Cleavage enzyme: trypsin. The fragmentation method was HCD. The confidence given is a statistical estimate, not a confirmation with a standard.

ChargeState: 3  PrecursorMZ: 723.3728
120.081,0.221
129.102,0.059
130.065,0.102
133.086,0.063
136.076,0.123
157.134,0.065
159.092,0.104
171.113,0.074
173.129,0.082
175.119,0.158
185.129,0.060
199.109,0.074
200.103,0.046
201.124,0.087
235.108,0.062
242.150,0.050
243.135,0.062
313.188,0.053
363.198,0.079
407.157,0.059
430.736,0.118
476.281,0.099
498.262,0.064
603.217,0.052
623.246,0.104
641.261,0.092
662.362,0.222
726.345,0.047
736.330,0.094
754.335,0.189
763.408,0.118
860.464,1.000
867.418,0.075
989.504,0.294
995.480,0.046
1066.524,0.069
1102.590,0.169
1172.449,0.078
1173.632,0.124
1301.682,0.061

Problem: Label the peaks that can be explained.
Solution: 175.12 is y1 +R; 363.20 is y3 +TS; 476.28 is y4 +L; 662.36 is y5 +W; 763.41 is y6 +T; 860.46 is y7 +P; 430.74 is y7++; 989.50 is y8 +E; 1102.59 is y9 +L; 1173.63 is y10 +A; 1301.68 is y11 +Q; 201.12 is b2 +IS; 754.34 is b7; 867.42 is b8 +I; 995.48 is b9 +Q; 1066.52 is b10 +A; 736.33 is b7-H2O; 173.13 is a2; 726.35 is a7; 157.13 is int. AI-CO; 171.11 is int. PT-CO; 185.13 is int. AI; 199.11 is int. PT; 200.10 is int. QA; 235.11 is int. SF; 242.15 is int. IQ; 243.14 is int. LE; 313.19 is int. AIQ; 407.16 is int. SFGD; 120.08 is immonium F; 136.08 is immonium Y; 159.09 is immonium W

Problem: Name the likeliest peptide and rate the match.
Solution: ISFGDYAIQALEPTWLTSR (0.99)

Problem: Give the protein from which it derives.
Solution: Large ribosomal subunit protein uL16c (rpl16, A0A0R6M0J1, Undaria pinnatifida), residues 27 to 45.

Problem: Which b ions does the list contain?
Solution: b2, b7, b8, b9 and b10.

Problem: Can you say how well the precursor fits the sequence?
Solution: theoretical_mz=723.3723; error=+0.7 ppm.